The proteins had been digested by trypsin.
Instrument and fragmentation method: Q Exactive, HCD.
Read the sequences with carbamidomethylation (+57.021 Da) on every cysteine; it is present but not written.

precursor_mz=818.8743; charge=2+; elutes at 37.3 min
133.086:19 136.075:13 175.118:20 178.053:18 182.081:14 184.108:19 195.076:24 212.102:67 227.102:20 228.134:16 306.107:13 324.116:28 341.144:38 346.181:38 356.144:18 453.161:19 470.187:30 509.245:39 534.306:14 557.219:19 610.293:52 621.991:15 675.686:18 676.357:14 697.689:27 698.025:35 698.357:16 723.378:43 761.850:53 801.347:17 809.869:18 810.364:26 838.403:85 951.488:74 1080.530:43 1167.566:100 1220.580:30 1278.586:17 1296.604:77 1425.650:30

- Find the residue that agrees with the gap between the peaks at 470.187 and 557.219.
  The spacing of 87.032 matches serine (S), whose residue mass is 87.032.

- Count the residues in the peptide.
  A total of 14 residues.

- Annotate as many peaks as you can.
  y1 +R at 175.118, y3 +GN at 346.181, y4 +Y at 509.245, y5 +T at 610.293, y6 +L at 723.378, y7 +D at 838.403, y8 +L at 951.488, y9 +E at 1080.530, y10 +S at 1167.566, y11 +E at 1296.604, y12 +E at 1425.650, y13²⁺ +P at 761.850, b2 +NP at 212.102, b3 +E at 341.144, b4 +E at 470.187, b5 +S at 557.219, y11-H2O at 1278.586, b2-NH3 at 195.076, b3-NH3 at 324.116, b4-NH3 at 453.161, a2 at 184.108, precursor-H2O²⁺ at 809.869, precursor-NH3²⁺ at 810.364, int. PE at 227.102, int. PEE at 356.144, Imm-Y at 136.075

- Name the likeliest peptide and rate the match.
  1. NPEESELDLTYGNR (confidence 99%)

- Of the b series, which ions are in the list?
  b2, b3, b4 and b5.

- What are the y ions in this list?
  y1, y3, y4, y5, y6, y7, y8, y9, y10, y11, y12 and y13.